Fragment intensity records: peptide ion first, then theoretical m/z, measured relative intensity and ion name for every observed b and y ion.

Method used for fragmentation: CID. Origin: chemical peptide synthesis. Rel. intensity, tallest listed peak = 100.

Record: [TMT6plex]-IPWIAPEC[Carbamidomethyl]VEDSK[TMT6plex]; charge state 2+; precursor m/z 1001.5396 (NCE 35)
(343.25,26) = b1 / (376.28,2) = y1 / (440.31,3) = b2 / (463.31,27) = y2 /
(578.33,5) = y3 / (596.79,3) = y8²⁺ / (626.39,8) = b3 / (632.31,2) = y9²⁺ /
(707.38,5) = y4 / (739.47,23) = b4 / (806.45,3) = y5 / (810.51,31) = b5 /
(830.42,35) = y12²⁺ / (966.48,7) = y6 / (1036.60,3) = b7 / (1095.52,3) = y7 /
(1192.57,83) = y8 / (1263.61,51) = y9 / (1295.70,2) = b9 / (1376.69,13) = y10 /
(1424.74,4) = b10 / (1539.77,26) = b11 / (1562.77,2) = y11 / (1626.80,1) = b12 /
(1659.82,100) = y12

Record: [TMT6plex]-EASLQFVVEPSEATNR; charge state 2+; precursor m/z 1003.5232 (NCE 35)
(359.21,9) = b1 / (430.25,13) = b2 / (461.25,12) = y4 / (517.28,16) = b3 /
(590.29,2) = y5 / (630.37,14) = b4 / (677.32,2) = y6 / (758.42,44) = b5 /
(774.37,100) = y7 / (788.90,4) = y14²⁺ / (903.42,31) = y8 / (905.49,54) = b6 /
(1004.56,7) = b7 / (1101.55,27) = y10 / (1103.63,40) = b8 / (1232.67,71) = b9 /
(1248.62,36) = y11 / (1376.68,19) = y12 / (1416.76,1) = b11 / (1489.76,10) = y13 /
(1545.80,6) = b12 / (1576.80,14) = y14 / (1616.84,1) = b13 / (1647.83,12) = y15 /
(1831.93,3) = b15

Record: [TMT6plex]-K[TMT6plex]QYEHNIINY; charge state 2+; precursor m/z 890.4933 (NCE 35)
(572.83,14) = b5²⁺ / (587.43,3) = b1 / (629.85,62) = b6²⁺ / (686.39,64) = b7²⁺ /
(715.49,2) = b2 / (742.93,71) = b8²⁺ / (773.39,4) = y6 / (799.96,100) = b9²⁺ /
(878.55,2) = b3 / (1007.59,12) = b4 / (1144.65,6) = b5 / (1258.69,2) = b6 /
(1371.78,1) = b7